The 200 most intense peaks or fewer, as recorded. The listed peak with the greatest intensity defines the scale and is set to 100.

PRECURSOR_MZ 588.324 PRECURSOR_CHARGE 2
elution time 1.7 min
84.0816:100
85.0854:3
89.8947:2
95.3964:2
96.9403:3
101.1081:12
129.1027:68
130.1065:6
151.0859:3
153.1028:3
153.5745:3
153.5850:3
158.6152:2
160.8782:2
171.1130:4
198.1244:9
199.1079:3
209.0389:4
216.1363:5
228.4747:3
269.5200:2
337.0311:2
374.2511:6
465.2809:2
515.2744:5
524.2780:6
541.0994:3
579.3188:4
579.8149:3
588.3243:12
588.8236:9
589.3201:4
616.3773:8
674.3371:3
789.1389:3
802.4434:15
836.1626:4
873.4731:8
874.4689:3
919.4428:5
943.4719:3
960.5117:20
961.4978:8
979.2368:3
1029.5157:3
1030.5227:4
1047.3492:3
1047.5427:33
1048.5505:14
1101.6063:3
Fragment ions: 374.2511 y3, 616.3773 y5, 802.4434 y7, 873.4731 y8, 960.5117 y9, 1047.5427 y10, 524.2780 y10^2, 216.1363 b2, 1029.5157 b10, 515.2744 b10^2, 129.1027 y1-18, 943.4719 y9-17, 1030.5227 y10-17, 198.1244 b2-18, 199.1079 b2-17, 101.1081 a1, 579.3188 precursor-18^2, 588.3243 precursor^2, 84.0816 K-17 immonium, 85.0854 K-17 immonium+i, 130.1065 y1-18+i, 579.8149 precursor-18^2+i, 588.8236 precursor^2+i, 589.3201 precursor^2+2i, 874.4689 y8+i, 1048.5505 y10+i
Shortlist:
1. KSSAGELERAK (confidence 99%)
Modifications: none
Molecular formula: C48H86N16O18
Share of listed intensity explained: 83%
Backbone bonds with an ion: 7 of 10
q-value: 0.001
Observed mass: 1174.633 Da
Residues whose order the peaks leave open: G5-E6, L7-E8, R9-A10

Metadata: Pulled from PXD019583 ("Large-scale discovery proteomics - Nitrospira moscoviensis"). Sample: Nitrospira moscoviensis. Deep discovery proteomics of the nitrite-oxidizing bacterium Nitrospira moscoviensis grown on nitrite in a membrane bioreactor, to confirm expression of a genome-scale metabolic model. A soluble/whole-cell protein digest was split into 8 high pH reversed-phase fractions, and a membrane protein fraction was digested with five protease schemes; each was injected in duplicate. Recorded for this sample: strain: M-1; genome: NZ_CP011801.1; material: cells; medium: NOB mineral salts medium with nitrite; setting: membrane bioreactor, steady state; extract: membrane protein fraction (DDM solubilised). Enzyme used for proteolysis: trypsin. Recorded on Q Exactive.